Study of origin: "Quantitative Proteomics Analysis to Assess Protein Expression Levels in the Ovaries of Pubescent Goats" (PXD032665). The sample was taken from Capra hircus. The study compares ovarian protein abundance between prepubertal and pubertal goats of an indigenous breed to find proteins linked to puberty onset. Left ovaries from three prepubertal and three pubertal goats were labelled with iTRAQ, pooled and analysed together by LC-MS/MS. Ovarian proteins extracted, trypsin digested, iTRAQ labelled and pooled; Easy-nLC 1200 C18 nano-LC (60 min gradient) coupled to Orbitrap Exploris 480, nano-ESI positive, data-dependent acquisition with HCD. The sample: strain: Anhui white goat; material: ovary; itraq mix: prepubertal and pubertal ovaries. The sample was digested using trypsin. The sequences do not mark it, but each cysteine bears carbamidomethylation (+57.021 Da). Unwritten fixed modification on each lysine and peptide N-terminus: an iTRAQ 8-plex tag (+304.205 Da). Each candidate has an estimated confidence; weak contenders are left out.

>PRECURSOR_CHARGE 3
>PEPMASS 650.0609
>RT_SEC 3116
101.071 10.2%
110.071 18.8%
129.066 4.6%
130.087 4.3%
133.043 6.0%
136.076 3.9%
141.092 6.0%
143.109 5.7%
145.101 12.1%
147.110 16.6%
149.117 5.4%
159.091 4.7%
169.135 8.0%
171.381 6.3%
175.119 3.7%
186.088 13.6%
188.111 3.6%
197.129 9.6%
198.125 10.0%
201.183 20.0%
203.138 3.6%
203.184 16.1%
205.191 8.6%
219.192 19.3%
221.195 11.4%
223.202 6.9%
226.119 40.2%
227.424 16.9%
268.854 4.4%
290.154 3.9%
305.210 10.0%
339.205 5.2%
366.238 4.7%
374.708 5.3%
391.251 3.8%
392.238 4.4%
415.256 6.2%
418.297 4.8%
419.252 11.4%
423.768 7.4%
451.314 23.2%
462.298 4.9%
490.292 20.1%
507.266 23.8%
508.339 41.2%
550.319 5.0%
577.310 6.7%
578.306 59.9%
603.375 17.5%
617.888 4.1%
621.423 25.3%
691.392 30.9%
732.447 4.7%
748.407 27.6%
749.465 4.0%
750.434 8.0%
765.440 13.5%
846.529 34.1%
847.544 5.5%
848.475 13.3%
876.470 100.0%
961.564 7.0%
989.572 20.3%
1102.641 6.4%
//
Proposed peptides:
1) SDALGQILPQLGK 99%
Elemental formula: C73[13C]14H150N22[15N]2O25
Monoisotopic mass: 1947.1614 Da
Error: -0.3 ppm
Matched intensity: 60%
Backbone bonds with an ion: 11 of 12
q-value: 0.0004
Residues the ladder does not order: P9-Q10
Annotation:
m/z 451.314: y(1)
m/z 508.339: y(2)
m/z 621.423: y(3)
m/z 846.529: y(5)
m/z 423.768: y(5)^2
m/z 392.238: b(1)
m/z 507.266: b(2)
m/z 578.306: b(3)
m/z 691.392: b(4)
m/z 748.407: b(5)
m/z 876.470: b(6)
m/z 989.572: b(7)
m/z 1102.641: b(8)
m/z 732.447: y(4)-NH3
m/z 415.256: y(5)-NH3^2
m/z 550.319: a(3)
m/z 848.475: a(6)
m/z 961.564: a(7)
m/z 186.088: int. GQ
m/z 198.125: int. PQ-CO
m/z 226.119: int. PQ
m/z 101.071: immonium Q
m/z 305.210: whole tag